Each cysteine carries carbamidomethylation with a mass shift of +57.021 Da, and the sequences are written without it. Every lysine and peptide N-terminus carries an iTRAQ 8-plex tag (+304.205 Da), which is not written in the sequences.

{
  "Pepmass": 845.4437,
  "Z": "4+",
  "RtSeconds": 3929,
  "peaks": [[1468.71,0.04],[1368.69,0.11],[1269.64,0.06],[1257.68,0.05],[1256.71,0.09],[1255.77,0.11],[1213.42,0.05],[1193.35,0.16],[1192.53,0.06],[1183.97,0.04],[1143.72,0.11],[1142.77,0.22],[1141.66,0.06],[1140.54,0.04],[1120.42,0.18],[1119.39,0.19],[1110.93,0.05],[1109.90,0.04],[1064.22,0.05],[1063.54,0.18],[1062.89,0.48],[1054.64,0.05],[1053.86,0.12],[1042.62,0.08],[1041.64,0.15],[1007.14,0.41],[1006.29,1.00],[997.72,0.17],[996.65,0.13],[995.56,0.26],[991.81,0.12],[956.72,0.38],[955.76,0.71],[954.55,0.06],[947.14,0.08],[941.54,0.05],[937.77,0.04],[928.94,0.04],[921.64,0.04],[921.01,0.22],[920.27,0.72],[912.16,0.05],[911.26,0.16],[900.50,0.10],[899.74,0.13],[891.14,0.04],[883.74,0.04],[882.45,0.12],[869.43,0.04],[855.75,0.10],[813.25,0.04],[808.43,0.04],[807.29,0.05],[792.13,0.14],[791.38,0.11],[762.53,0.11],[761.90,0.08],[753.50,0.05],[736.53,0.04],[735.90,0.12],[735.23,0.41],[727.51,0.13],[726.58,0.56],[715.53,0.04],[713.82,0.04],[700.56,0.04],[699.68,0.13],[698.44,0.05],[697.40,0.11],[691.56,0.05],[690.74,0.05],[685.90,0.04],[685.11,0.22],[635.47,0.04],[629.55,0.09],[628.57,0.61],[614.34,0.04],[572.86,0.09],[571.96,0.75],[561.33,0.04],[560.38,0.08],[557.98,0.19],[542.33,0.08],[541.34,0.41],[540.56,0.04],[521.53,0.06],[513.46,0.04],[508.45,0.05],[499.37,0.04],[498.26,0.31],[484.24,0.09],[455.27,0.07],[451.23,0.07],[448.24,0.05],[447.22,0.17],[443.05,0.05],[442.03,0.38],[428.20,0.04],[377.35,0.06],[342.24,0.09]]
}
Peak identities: y18++ = 1006.29; b7++ = 571.96; y16++ = 920.27; y17++ = 955.76; b8++ = 628.57; y19++ = 1062.89; b2+ = 541.34; b5++ = 442.03; b6++ = 498.26; b6+ = 995.56; b9++ = 685.11; y20++ = 1119.39; y4+ = 447.22; y9+ = 1041.64; b13++ = 899.74; b6+ isotope = 996.65; b10++ = 735.90; b5+ = 882.45; b15++ = 991.81; y6+ = 697.40; y14++ = 791.38; b8+ = 1255.77; b9+ = 1368.69; y15++ = 855.75; b8+ isotope = 1256.71; y3-H2O+ = 342.24; y5+ = 560.38; y9+ isotope = 1042.62; y21++ = 1192.53; y11+ = 1269.64; y8+ = 954.55; b4++ = 377.35; y6+ isotope = 698.44; y4+ isotope = 448.24; b4+ = 753.50; y10+ = 1140.54; y13+ = 1468.71; y5+ isotope = 561.33
Putative peptide: HVPDEIFLLTAEQIAQEVSEQHLSQGR [99%]
Mods: only the fixed ones
Formula: C141[13C]7H236N41[15N]O48
Error: -1.9 ppm
Bonds covered: 20 of 26
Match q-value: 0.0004
Precursor neutral mass: 3377.746 Da
Order taken from the database: H1-V2, P3-D4, E20-Q21, S24-R27

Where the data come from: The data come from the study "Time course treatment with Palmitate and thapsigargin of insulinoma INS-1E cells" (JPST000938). organism=Rattus rattus. Rat INS-1E insulinoma cells were treated with palmitate or thapsigargin over a time course (0, 4, 16, 24 h) in biological duplicate, each set labelled with iTRAQ 8-plex. The study maps the beta-cell proteome response to lipotoxicity and ER stress. Conditions of this sample: material: INS-1E insulinoma cells; strain: INS-1E. The digesting enzyme was trypsin. Fragmentation was carried out by CID, with LTQ Orbitrap Velos as the instrument. Fragments were measured at unit resolution, so match them within 0.5 m/z.